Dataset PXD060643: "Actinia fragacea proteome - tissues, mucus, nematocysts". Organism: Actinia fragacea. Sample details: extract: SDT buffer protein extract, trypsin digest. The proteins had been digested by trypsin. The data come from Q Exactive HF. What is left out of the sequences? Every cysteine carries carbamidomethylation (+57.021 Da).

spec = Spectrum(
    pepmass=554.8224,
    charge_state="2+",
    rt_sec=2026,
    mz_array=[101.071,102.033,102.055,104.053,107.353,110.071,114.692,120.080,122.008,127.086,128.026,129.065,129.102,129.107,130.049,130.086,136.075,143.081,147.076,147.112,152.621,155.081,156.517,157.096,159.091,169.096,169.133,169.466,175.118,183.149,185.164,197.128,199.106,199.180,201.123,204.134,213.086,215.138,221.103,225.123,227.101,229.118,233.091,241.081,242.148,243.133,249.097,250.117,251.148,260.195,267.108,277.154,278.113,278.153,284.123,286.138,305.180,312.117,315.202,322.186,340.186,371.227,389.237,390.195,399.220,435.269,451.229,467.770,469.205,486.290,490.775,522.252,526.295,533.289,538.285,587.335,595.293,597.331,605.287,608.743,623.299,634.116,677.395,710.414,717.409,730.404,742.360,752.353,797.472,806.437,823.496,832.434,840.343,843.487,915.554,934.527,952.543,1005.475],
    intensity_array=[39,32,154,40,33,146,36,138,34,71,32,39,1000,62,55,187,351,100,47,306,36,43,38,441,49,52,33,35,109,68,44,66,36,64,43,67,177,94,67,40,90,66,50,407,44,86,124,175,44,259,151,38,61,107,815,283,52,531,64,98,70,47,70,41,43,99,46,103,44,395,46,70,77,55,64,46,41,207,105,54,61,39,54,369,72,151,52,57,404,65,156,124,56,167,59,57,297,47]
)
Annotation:
102.055: Imm-E
110.071: Imm-H
129.102: a2
130.086: y1-NH3
147.112: y1
157.096: b2
286.138: b3
322.186: int. IAH
371.227: y3-H2O
389.237: y3
399.220: b4
435.269: int. IIAH
451.229: int. AHLE
467.770: y8-H2O²⁺
526.295: y4
597.331: y5
710.414: y6
823.496: y7
934.527: y8-H2O
952.543: y8
Top hit: GVEIIAHLEK
Estimated confidence: 95%
Chemical formula: C50H85N13O15 | Precursor error: +1.3 ppm | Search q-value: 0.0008 | Measured neutral mass: 1107.630 Da | Residues the ladder does not order: G1-V2, L8-E9